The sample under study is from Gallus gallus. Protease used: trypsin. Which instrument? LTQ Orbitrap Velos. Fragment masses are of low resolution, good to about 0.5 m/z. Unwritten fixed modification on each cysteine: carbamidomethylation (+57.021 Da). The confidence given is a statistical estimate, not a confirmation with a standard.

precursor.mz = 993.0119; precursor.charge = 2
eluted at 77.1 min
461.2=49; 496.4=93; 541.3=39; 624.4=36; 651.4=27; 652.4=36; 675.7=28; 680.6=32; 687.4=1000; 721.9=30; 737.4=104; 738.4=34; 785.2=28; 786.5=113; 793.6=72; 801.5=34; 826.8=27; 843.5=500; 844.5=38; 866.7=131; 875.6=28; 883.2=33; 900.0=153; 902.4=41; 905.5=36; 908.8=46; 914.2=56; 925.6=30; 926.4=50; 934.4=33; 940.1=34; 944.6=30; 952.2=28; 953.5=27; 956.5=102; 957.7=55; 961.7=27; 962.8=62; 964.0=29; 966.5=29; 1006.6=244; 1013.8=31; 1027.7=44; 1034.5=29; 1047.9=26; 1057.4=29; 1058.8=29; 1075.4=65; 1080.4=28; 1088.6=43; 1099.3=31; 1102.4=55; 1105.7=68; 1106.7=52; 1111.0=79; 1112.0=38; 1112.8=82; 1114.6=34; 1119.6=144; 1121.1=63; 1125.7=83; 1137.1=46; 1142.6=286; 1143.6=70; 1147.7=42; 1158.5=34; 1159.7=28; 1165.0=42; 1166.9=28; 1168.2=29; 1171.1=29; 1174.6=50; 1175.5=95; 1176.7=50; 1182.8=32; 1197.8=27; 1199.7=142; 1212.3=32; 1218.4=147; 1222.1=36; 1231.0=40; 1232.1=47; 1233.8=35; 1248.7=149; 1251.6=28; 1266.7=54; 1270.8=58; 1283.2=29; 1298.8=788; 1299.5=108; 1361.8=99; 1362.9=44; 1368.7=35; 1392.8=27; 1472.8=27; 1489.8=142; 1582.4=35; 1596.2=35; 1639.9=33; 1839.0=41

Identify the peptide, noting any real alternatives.
ADPLVQLEIYGVPEDQAK
Assignment confidence: secure

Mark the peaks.
* 461.2 = y4
* 496.4 = b5
* 624.4 = b6
* 687.4 = y6
* 737.4 = b7
* 738.4 = b7 isotope
* 786.5 = y7
* 843.5 = y8
* 844.5 = y8 isotope
* 866.7 = b8
* 900.0 = y16 2+
* 961.7 = b9-H2O
* 1006.6 = y9
* 1119.6 = y10
* 1125.7 = b10-NH3
* 1142.6 = b10
* 1143.6 = b10 isotope
* 1199.7 = b11
* 1248.7 = y11
* 1270.8 = a12
* 1298.8 = b12
* 1361.8 = y12
* 1362.9 = y12 isotope
* 1472.8 = y13-NH3
* 1489.8 = y13
* 1639.9 = b15
* 1839.0 = b17